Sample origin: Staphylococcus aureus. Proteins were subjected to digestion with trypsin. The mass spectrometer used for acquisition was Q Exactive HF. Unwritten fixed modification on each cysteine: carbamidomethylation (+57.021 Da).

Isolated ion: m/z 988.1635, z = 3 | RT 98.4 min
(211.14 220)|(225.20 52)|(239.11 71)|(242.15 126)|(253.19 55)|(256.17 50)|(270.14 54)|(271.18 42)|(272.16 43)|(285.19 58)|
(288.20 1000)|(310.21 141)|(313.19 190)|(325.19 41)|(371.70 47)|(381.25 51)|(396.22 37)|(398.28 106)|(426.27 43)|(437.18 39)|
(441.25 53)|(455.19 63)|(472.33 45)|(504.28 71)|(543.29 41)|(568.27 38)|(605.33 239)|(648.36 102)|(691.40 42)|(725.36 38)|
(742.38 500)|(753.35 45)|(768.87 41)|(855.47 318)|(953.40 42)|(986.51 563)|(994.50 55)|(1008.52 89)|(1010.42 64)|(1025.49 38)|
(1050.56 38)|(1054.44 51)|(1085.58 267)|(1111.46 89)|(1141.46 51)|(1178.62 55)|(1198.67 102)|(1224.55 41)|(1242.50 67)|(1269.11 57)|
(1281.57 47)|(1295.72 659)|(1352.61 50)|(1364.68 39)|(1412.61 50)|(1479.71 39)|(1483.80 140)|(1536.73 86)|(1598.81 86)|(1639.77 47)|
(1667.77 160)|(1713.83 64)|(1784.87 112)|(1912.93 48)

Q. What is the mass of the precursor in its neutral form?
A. Mass (neutral) 2961.469 Da, computed as (m/z − 1.00728) × 3.

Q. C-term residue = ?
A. R (arginine).

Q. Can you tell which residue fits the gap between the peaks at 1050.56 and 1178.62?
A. The difference is 128.06, which corresponds to glutamine (Q), residue mass 128.06.

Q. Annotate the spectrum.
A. 288.20 y2 +LR | 504.28 y4 +TD | 605.33 y5 +T | 742.38 y6 +H | 371.70 y6^2 | 855.47 y7 +L | 986.51 y8 +M | 1085.58 y9 +V | 543.29 y9^2 | 1198.67 y10 +L | 1295.72 y11 +P | 648.36 y11^2 | 1598.81 y14 +DGM | 1713.83 y15 +D | 1784.87 y16 +A | 1912.93 y17 +Q | 1025.49 y18^2 +H | 1269.11 y23^2 | 256.17 b3 +ALA | 313.19 b4 +G | 426.27 b5 +L | 1050.56 b11 | 1178.62 b12 +Q | 1364.68 b14 +AD | 1479.71 b15 +D | 1536.73 b16 +G | 768.87 b16^2 | 1667.77 b17 +M | 271.18 y2-NH3 | 725.36 y6-NH3 | 285.19 a4 | 398.28 a5 | 1639.77 a17 | 211.14 int(PL) | 239.11 int(TH) | 242.15 int(LAG) | 272.16 int(GLT) | 310.21 int(PLV) | 441.25 int(MPLV) | 455.19 int(HTTD) | 691.40 int(PLVMLH)

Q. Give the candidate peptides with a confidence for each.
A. ALAGLTGLDTHQADDGMPLVMLHTTDLR, probability 99%